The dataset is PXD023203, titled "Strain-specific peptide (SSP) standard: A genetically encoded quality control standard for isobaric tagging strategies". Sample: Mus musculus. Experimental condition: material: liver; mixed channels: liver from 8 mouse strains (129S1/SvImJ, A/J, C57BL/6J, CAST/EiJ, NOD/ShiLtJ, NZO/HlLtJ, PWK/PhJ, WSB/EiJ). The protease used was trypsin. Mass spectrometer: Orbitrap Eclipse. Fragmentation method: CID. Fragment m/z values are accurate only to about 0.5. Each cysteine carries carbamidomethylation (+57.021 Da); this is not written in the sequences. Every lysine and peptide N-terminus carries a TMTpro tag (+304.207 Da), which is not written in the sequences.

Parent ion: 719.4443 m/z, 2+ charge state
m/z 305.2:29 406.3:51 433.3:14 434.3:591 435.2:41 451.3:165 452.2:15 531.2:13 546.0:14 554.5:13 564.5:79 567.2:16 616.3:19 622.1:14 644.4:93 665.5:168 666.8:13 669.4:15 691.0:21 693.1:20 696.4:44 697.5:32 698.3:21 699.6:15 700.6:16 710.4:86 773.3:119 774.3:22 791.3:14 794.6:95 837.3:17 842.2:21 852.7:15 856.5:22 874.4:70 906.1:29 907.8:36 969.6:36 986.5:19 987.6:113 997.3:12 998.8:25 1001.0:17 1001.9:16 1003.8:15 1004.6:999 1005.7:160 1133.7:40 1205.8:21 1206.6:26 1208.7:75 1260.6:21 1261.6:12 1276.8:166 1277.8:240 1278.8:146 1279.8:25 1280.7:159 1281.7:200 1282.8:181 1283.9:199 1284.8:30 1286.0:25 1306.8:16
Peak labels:
y1 451.3
y2 564.5
y3 665.5
y4 794.6
y6 1004.6
b1 434.3
b3 644.4
b4 773.3
b5 874.4
b6 987.6
b5-H2O 856.5
b6-H2O 969.6
a1 406.3
prec-H2O^2 710.4
b1 13C 435.2
y1 13C 452.2
b4 13C 774.3
y6 13C 1005.7
First choice: EPLETLK
Est. probability: 0.98
Mods: only the fixed ones | Formula: C53[13C]14H114N10[15N]4O19 | Theoretical neutral mass: 1436.8736 Da | Matched intensity: 58% | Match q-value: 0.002 | Precursor neutral mass: 1436.874 Da | Stretches of unproven order: P2-L3